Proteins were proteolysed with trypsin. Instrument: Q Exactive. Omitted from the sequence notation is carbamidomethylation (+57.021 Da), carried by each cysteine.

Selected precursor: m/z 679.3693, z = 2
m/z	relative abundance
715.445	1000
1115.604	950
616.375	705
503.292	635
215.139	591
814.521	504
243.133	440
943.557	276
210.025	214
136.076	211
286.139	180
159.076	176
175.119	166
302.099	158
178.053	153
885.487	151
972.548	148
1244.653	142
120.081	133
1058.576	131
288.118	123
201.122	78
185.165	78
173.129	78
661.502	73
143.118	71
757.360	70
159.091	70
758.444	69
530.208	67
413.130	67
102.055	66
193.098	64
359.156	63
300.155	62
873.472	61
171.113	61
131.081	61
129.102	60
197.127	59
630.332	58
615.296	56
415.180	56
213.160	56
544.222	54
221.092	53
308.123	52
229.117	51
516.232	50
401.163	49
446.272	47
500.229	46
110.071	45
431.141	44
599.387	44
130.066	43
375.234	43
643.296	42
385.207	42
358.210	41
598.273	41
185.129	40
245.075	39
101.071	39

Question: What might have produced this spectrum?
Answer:
  LEGDEVVIGALSR: 99%

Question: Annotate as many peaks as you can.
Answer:
- imm E, 102.055
- IG-CO internal, 143.118
- IG internal, 171.113
- LS-CO internal, 173.129
- y1, 175.119
- AL internal, 185.129
- VI-CO internal, 185.165
- LS internal, 201.122
- VI internal, 213.160
- a2, 215.139
- EV internal, 229.117
- b2, 243.133
- DE internal, 245.075
- b3, 300.155
- EGD internal, 302.099
- y3-NH3, 358.210
- y3, 375.234
- GDEV internal, 401.163
- b4, 415.180
- EGDE internal, 431.141
- y4, 446.272
- y5, 503.292
- a5, 516.232
- b5, 544.222
- a6, 615.296
- y6, 616.375
- b6, 643.296
- y7, 715.445
- y8, 814.521
- y9, 943.557
- y10, 1058.576
- y11, 1115.604
- y12, 1244.653
Probable second peptide in the scan: SAEALAALHAAGFK (2+), giving b2 159.076, b3 288.118, b4 359.156, y6 630.332, y9 885.487